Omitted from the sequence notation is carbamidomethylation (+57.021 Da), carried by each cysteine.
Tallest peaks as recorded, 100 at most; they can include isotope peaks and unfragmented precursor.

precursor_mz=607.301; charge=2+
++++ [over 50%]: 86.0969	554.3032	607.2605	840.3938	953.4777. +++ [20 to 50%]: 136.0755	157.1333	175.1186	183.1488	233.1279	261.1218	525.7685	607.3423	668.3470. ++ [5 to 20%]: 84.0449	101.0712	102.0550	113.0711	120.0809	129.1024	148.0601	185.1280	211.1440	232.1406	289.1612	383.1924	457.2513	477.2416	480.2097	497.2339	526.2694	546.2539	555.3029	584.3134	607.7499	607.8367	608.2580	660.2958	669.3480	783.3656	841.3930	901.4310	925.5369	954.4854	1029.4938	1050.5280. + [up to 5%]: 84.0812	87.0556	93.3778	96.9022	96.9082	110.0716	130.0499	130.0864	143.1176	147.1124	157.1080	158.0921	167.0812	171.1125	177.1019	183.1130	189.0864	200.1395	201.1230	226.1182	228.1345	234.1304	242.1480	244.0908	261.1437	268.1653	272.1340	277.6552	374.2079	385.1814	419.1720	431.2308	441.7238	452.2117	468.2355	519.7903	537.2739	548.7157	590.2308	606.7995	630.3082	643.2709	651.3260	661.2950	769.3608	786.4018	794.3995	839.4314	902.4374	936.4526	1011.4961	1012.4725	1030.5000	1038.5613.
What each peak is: y4 (457.25), y5 (554.30), y5(2+) (277.66), y6 (668.35), y7 (783.37), y8 (840.39), y9 (953.48), y9(2+) (477.24), y10 (1050.53), y10(2+) (525.77), b2 (261.12), b3 (374.21), b4 (431.23), b5 (546.25), b6 (660.30), y1-NH3 (130.05), y5-NH3 (537.27), y6-NH3 (651.33), y9-NH3 (936.45), y9-H2O(2+) (468.24), b6-NH3 (643.27), a2 (233.13), int(LG-CO) (143.12), int(LG) (171.11), int(PL-CO) (183.15), int(PL) (211.14), int(PLG) (268.17), int(PLGD) (383.19), int(PLGDN) (497.23), immonium Q-NH3 (84.04), immonium L/I (86.10), immonium N (87.06), immonium Q (101.07), immonium Y (136.08), a2 M+1 (234.13), y10(2+) M+1 (526.27), y5 M+1 (555.30), b6 M+1 (661.30), y6 M+1 (669.35), y8 M+1 (841.39), y9 M+1 (954.49)
What it could be:
- YPLGDNPPRGQ (confidence 99%)
Calculated mass: 1212.5887 Da
Bond coverage: 7 of 10
Termini: one end was not made by the enzyme

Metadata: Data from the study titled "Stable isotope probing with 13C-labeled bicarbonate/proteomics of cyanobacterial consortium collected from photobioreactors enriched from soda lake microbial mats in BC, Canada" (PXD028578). The analysed material came from Phormidium sp. OSCR. Cell pellets lysed in SDT buffer with bead beating and heating; FASP tryptic digestion; nanoLC on 50 cm PepMap C18 column, 260 min gradient, Q Exactive Plus Orbitrap; 13C/12C of peptides by Calis-p. Experimental condition: material: cell pellet; treatment: 13C-bicarbonate (2% 13C); setting: stirred photobioreactor, 16:8 h light:dark. Enzymatic digestion was performed using trypsin. Note that fragmentation was by HCD.